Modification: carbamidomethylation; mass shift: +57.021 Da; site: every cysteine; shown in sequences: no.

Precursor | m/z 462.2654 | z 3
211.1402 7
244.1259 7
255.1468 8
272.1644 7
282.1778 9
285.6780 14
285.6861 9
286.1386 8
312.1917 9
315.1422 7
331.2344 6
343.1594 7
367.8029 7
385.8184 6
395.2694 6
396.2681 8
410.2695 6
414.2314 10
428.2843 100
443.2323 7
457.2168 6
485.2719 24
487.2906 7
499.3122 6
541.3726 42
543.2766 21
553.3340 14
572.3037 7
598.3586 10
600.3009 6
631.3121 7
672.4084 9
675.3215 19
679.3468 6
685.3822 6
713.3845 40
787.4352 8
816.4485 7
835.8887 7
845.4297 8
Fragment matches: y3 +LAK at 331.2344, y4 +P at 428.2843, y5 +L at 541.3726, y6 +M at 672.4084, y7 +D at 787.4352, b4 at 414.2314, b5 +A at 485.2719, b6 +L at 598.3586, b7 +D at 713.3845, b3-NH3 at 282.1778
Peptide call: GLKDALDMLPLAK
How sure: 99%
Share of listed intensity explained: 51%
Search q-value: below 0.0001
Taxon: Caulobacter vibrioides
Neutral mass: 1383.774 Da

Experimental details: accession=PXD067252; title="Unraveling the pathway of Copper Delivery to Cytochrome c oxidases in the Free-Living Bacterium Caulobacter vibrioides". Sample from Caulobacter vibrioides NA1000. Experimental condition: strain: NA1000; material: whole cells. The sample was digested using trypsin. Spectra from timsTOF Pro.